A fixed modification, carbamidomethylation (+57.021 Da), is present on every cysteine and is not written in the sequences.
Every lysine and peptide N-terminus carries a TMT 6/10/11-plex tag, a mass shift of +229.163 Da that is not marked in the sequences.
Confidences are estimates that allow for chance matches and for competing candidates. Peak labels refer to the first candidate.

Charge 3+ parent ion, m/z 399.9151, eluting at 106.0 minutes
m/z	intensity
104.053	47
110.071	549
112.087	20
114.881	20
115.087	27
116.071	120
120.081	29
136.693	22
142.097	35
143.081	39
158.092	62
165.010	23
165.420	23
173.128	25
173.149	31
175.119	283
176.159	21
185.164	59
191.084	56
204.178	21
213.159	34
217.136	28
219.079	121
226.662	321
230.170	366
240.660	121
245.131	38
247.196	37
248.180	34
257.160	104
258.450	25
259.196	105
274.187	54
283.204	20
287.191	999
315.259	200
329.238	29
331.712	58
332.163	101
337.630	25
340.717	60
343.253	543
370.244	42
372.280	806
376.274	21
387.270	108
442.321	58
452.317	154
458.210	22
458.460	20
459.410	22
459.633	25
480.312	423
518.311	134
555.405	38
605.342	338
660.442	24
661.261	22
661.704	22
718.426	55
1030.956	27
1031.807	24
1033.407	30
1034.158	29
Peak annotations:
* 175.119 = y1
* 274.187 = y2
* 387.270 = y3
* 518.311 = y4
* 605.342 = y5
* 718.426 = y6
* 343.253 = b1
* 480.312 = b2
* 240.660 = b2^2+
* 340.717 = b4^2+
* 158.092 = y1-17
* 257.160 = y2-17
* 370.244 = y3-17
* 331.712 = b4-18^2+
* 315.259 = a1
* 452.317 = a2
* 185.164 = int. LV-28
* 191.084 = int. SM-28
* 213.159 = int. LV
* 217.136 = int. ML-28
* 219.079 = int. SM
* 245.131 = int. ML
* 332.163 = int. LSM
* 104.053 = M immonium
* 110.071 = H immonium
* 112.087 = R-17 immonium
* 230.170 = tag ion
Likeliest peptide: LHLSMLVR - 0.99
Modified residues: only the fixed ones; Chemical formula: C51[13C]4H97N14[15N]O12S; Intensity explained: 56%; Backbone bonds with an ion: 7 of 7; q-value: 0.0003; Order not shown by the fragments: none

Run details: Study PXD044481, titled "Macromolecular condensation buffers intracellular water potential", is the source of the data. Material from Mus musculus was analysed. Recorded for this sample: material: primary lung fibroblasts; tmt channels: control, hypoosmotic, hyperosmotic, low temperature, high temperature (duplicates) mixed in one run. The proteins were cleaved with trypsin. Fragment spectra were generated by HCD and measured on Q Exactive.